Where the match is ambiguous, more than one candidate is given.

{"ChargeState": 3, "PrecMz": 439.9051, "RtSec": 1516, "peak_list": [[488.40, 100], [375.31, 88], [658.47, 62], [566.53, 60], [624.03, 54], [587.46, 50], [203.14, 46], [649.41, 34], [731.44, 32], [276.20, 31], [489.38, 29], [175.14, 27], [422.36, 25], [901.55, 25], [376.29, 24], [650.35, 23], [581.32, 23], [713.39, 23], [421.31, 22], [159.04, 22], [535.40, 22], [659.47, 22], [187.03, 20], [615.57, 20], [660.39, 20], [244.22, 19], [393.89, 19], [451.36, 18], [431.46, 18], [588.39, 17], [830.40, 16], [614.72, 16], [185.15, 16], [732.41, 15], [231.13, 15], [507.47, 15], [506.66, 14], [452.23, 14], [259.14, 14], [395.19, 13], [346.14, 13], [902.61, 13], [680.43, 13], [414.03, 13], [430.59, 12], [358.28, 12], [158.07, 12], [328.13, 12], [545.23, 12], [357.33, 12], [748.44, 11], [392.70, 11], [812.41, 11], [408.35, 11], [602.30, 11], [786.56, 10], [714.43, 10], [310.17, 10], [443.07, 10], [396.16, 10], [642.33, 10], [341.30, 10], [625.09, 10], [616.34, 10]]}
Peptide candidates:
- ADTEDKAVIVTR: secure, 99%
Modified residues: none | Molecular formula: C55H96N16O21 | Calculated monoisotopic mass: 1316.6936 Da | Explained intensity: 58% | Order not shown by the fragments: T3-E4
What each peak is:
y1: 175.14
b2: 187.03
y2-NH3: 259.14
y2: 276.20
y3-H2O or b7-H2O++: 357.33
y3-NH3: 358.28
y3: 375.31
y3 M+1: 376.29
y7++: 393.89
y8++: 451.36
y4: 488.40
y4 M+1: 489.38
y10++: 566.53
y5: 587.46
y5 M+1: 588.39
y11++: 624.03
b6-H2O: 642.33
y6: 658.47
y6 M+1: 659.47
b7-H2O: 713.39
b7-H2O M+1: 714.43
b7: 731.44
b7 M+1: 732.41
y7: 786.56
b8-H2O: 812.41
b8: 830.40
y8: 901.55
y8 M+1: 902.61

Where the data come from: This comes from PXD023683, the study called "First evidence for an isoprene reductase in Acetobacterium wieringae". Sample details: organism: enrichment culture (Acetobacterium wieringae and Comamonas sp.); material: cells; medium: H2/bicarbonate minimal medium; treatment: isoprene; time: 10 days. Cleavage enzyme: trypsin. Note that the data were acquired on Orbitrap Fusion Lumos with HCD fragmentation. The fragment scans are low resolution (about ±0.5 m/z).